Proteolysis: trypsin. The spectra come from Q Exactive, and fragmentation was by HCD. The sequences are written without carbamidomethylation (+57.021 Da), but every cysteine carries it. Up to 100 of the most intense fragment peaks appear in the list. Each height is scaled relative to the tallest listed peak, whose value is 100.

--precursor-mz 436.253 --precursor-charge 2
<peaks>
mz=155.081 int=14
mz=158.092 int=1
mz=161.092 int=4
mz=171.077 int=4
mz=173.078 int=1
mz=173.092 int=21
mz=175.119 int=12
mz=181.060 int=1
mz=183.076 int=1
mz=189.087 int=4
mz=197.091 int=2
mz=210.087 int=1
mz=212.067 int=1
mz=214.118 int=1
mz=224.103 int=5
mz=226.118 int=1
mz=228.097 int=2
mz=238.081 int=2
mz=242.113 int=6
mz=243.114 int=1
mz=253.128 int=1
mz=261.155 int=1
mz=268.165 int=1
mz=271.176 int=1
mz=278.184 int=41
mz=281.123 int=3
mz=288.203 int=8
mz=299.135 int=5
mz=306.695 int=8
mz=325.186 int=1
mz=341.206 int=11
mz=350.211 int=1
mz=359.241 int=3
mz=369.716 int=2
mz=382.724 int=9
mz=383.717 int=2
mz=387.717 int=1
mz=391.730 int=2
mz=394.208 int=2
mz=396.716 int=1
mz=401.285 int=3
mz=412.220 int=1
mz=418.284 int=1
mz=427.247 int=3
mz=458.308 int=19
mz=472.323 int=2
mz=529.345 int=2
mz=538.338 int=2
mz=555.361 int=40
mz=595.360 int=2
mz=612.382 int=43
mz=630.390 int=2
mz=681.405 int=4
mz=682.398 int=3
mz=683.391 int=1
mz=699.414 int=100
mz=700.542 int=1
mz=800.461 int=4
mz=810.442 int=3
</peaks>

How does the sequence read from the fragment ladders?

The precursor at m/z 436.253 with charge 2+ has a neutral mass of 870.491 Da.

y ladder (C-terminus first), start = water + proton (19.018):
y1 175.119: +156.101 = R
y2 288.203: +113.084 = L/I
y3 401.285: +113.082 = L/I
y4 458.308: +57.023 = G
y5 555.361: +97.053 = P
y6 612.382: +57.021 = G
y7 699.414: +87.032 = S
y8 800.461: +101.047 = T
The whole peptide (MH+) lies 71.04 above the last y ion, matching A

The peptide assignment is ATSGPGLLR, for which the calculated mass is 870.492 Da. Note that the steps do not separate L from I.

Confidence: 99%
Explained peaks:
175.119	y1
288.203	y2
401.285	y3
458.308	y4
555.361	y5
278.184	y5 2+
612.382	y6
306.695	y6 2+
699.414	y7
350.211	y7 2+
800.461	y8
173.092	b2
158.092	y1-NH3
271.176	y2-NH3
538.338	y5-NH3
595.360	y6-NH3
681.405	y7-H2O
341.206	y7-H2O 2+
391.730	y8-H2O 2+
155.081	b2-H2O
242.113	b3-H2O
299.135	b4-H2O
427.247	p-H2O 2+
161.092	int(TS-CO)
171.077	int(TS-H2O)
189.087	int(TS)
268.165	int(PGL)
325.186	int(GPGL)